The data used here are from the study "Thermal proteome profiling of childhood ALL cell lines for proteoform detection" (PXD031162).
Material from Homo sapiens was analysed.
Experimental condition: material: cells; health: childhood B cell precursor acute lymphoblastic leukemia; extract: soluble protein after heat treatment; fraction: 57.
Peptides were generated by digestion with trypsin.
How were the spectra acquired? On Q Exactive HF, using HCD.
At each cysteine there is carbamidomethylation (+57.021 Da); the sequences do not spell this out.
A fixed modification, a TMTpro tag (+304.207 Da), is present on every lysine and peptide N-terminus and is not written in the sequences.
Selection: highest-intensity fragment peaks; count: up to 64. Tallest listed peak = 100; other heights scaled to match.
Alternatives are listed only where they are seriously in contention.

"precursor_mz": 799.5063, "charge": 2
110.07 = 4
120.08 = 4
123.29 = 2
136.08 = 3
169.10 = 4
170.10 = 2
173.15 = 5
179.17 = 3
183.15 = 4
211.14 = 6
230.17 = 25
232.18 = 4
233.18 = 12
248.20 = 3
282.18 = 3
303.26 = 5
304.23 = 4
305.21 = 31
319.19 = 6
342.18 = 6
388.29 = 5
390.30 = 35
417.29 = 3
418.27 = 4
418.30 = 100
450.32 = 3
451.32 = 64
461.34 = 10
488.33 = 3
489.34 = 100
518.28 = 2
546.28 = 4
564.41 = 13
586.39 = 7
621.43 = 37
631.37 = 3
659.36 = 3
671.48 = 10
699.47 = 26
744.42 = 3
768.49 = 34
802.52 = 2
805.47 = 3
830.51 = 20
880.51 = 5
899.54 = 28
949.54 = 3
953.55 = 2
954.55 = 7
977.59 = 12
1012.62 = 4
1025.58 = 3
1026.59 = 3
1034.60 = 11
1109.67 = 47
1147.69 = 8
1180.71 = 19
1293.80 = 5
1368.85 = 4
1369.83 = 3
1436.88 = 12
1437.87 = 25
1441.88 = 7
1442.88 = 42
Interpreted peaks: 489.34 -> b2; 418.30 -> b1; 451.32 -> y1; 1109.67 -> y7; 621.43 -> y3; 390.30 -> a1; 768.49 -> y4; 305.21 -> tag ion; 899.54 -> y5; 699.47 -> b4; 830.51 -> b5; 1180.71 -> y8; 564.41 -> y2; 977.59 -> b6; 1034.60 -> b7; 461.34 -> a2; 671.48 -> a4; 1147.69 -> b8; 586.39 -> b3; 211.14 -> internal PI; 342.18 -> internal PIM; 546.28 -> internal PIMFG; 183.15 -> internal PI-28; 169.10 -> internal AP; 1012.62 -> y6; 120.08 -> imm. F; 282.18 -> internal API; 659.36 -> internal PIMFGI; 802.52 -> a5
Peptide call: LAPIMFGIK (high)
Modifications: only the fixed ones; Elemental formula: C64[13C]14H130N12[15N]4O16S; Monoisotopic mass: 1596.9923 Da; Precursor error: +3.6 ppm; Intensity explained: 74%; Bond coverage: 8 of 8; Protein match: Bifunctional UDP-N-acetylglucosamine 2-epimerase/N-acetylmannosamine kinase (GNE, Q9Y223); Residues: 25-33; Precursor neutral mass: 1596.998 Da